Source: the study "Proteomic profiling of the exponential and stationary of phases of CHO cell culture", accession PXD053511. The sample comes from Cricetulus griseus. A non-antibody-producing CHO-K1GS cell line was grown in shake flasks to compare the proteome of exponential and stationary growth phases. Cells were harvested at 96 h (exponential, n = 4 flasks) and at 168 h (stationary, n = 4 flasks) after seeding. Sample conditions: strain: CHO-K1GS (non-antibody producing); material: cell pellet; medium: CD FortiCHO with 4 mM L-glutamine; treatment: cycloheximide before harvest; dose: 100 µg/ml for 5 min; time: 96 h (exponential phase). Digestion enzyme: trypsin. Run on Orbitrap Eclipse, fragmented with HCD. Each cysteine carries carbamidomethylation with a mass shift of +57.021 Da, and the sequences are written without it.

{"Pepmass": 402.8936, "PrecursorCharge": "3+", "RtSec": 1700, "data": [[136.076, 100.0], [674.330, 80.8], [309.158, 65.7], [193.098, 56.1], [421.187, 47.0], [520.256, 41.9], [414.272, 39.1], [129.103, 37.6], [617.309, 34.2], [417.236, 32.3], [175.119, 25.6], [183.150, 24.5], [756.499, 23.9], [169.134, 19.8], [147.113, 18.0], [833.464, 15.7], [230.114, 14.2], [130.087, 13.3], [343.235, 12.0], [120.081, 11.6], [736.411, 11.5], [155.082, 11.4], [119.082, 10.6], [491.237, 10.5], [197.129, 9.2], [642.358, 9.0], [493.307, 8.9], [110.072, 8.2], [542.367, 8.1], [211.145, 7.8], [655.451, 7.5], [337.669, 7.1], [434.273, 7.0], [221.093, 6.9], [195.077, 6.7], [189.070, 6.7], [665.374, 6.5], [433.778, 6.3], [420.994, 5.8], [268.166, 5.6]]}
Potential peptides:
1. YPLPAQGHPVK 0.99
Formula: C57H87N15O14
Calculated monoisotopic mass: 1205.6557 Da
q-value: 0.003
Residues whose order the peaks leave open: Y1-L3, Q6-H8, P9-V10
Interpreted peaks: 110.072 (immonium H) | 129.103 (y1-H2O) | 130.087 (y1-NH3) | 136.076 (immonium Y) | 147.113 (y1) | 343.235 (y3) | 417.236 (y8 2+) | 491.237 (internal PAQGH) | 665.374 (y6) | 736.411 (y7) | 833.464 (y8)